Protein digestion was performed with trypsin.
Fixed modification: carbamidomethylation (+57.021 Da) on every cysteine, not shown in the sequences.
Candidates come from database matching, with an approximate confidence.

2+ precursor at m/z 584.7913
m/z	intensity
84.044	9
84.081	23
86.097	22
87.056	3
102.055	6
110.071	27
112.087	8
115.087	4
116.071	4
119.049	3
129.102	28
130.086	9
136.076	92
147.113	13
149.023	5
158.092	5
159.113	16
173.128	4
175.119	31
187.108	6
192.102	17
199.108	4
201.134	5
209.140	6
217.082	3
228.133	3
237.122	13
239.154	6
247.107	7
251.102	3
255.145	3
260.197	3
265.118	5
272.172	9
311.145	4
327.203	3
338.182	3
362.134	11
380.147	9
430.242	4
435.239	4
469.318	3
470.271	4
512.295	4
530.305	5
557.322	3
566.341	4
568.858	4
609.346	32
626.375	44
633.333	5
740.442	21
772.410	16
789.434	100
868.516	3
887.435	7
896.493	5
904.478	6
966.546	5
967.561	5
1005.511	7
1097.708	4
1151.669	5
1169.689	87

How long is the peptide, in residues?
Number of residues: 9.

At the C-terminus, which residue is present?
R = arginine.

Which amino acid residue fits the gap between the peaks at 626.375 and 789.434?
The spacing of 163.059 matches tyrosine (Y), whose residue mass is 163.063.

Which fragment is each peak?
175.12  y1
272.17  y2
626.38  y5
789.43  y6
1005.51  y8
265.12  b2
380.15  b3
158.09  y1-NH3
255.15  y2-NH3
512.30  y4-NH3
609.35  y5-NH3
772.41  y6-NH3
887.44  y7-NH3
247.11  b2-H2O
362.13  b3-H2O
237.12  a2
199.11  int(PT)
217.08  int(TD)
112.09  immonium R-NH3
136.08  immonium Y

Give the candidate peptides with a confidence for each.
1) YTDYPTRPR, 0.99

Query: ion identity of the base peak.
The peak at m/z 789.434 comes from y6, that is, the last 6 residues (YPTRPR), charge 1+.